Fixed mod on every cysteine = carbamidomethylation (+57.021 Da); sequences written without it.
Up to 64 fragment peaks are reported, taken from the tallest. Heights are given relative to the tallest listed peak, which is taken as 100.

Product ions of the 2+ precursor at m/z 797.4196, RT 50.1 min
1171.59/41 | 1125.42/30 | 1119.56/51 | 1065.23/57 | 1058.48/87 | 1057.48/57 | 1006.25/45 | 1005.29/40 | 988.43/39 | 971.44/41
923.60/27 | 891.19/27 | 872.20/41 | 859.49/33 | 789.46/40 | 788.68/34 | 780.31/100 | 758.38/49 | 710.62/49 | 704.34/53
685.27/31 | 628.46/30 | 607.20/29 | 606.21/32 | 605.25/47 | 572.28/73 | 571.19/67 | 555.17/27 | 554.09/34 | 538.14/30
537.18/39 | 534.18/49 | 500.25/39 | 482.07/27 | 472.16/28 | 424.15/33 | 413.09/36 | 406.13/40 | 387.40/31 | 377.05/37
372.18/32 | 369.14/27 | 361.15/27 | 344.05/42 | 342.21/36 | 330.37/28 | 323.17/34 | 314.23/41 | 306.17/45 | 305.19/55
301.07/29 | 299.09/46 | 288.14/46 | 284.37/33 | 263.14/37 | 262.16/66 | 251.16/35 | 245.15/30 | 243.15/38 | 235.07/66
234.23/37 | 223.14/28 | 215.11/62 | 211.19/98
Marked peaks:
  571.19 y(4)
  1057.48 y(8)
  305.19 b(3)-H2O
  537.18 b(5)
  788.68 prec-H2O(2+)
  323.17 b(3)
  424.15 b(4)
  361.15 y(2)
Interpretation: HGQTLSVNWPLWR
Probability correct: 0.99
Other possibilities: -
Monoisotopic mass: 1592.8212 Da | Mass error: +2.2 ppm | Share of listed intensity explained: 13% | Bond coverage: 5 of 12 | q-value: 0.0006 | From protein: Polyketide synthase PksN (pksN, O31782) | Residues: 2351-2363 | Measured neutral mass: 1592.825 Da

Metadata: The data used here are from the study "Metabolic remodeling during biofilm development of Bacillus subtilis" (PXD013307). Sampled organism(s): Bacillus subtilis subsp. subtilis NCIB 3610 = ATCC 6051 = DSM 10. Sample details: strain: NCIB 3610; material: pellicle biofilm cells; time: 32 h. The peptides come from proteins digested with trypsin. Fragmentation | HCD. Fragments were measured at unit resolution, so match them within 0.5 m/z.